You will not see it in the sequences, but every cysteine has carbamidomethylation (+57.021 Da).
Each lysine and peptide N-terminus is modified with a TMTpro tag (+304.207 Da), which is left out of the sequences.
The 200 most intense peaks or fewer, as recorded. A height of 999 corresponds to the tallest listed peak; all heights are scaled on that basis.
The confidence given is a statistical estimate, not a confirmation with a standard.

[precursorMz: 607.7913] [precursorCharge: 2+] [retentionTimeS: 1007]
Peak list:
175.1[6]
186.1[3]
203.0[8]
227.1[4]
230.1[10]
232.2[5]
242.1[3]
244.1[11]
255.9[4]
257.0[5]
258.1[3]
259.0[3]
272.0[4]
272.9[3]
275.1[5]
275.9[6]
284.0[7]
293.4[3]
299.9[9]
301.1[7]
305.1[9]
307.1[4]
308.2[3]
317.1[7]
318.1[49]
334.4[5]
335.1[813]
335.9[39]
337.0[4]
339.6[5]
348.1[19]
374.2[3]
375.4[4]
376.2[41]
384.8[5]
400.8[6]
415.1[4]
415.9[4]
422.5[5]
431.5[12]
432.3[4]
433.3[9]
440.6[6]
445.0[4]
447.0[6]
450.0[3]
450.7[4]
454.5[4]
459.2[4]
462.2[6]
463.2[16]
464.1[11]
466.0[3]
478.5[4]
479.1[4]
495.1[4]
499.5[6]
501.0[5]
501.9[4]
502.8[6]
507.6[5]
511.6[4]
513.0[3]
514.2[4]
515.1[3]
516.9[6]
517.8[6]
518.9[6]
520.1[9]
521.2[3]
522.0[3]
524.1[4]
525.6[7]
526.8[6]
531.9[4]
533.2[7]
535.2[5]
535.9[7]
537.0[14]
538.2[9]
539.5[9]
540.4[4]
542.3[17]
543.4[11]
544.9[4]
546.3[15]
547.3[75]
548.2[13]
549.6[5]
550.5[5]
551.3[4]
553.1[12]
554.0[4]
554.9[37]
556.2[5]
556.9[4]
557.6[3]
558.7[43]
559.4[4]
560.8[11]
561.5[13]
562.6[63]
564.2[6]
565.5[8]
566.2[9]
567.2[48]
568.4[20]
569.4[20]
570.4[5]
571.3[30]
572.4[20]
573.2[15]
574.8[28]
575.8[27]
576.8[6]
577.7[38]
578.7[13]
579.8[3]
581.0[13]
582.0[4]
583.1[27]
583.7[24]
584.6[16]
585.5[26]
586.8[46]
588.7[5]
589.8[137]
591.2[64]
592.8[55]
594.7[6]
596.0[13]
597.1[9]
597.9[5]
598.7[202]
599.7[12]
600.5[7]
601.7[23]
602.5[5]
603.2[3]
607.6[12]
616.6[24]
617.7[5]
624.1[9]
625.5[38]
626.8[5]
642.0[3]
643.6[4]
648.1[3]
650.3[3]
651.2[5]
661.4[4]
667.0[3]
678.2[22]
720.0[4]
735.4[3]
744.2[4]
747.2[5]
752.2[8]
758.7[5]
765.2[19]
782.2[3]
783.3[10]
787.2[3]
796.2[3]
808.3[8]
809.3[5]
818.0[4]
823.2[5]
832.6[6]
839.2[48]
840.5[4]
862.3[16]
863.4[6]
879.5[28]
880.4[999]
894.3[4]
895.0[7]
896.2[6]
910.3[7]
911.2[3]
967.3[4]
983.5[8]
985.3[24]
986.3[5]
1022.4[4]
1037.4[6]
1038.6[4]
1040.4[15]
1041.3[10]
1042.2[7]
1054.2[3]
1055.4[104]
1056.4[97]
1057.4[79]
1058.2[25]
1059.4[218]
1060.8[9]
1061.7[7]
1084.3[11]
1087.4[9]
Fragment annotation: 880.4 is b6 | 335.1 is y2 | 598.7 is parent-H2O++ | 591.2 is b3 | 318.1 is y2-NH3 | 839.2 is y7 | 376.2 is b1 | 678.2 is b4
Assignment: ASQSSDCR
Confidence: 99%
Chemical formula: C40[13C]7H80N14[15N]2O19S; Calculated mass: 1213.5682 Da; Share of listed intensity explained: 47%; Bonds covered: 4 of 7; From protein: Isoform 10 of Sorbin and SH3 domain-containing protein 2 (SORBS2, O94875-10); Observed mass: 1213.568 Da; Order not fixed by the main ion series: S2-Q3, S5-D6, C7-R8

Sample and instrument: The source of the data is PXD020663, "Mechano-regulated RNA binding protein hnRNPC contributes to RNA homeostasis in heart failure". Sample organism: Homo sapiens. The proteins had been digested by trypsin. The peptide ions were fragmented by CID; the mass spectrometer was Orbitrap Fusion Lumos. Fragment masses are of low resolution, good to about 0.5 m/z.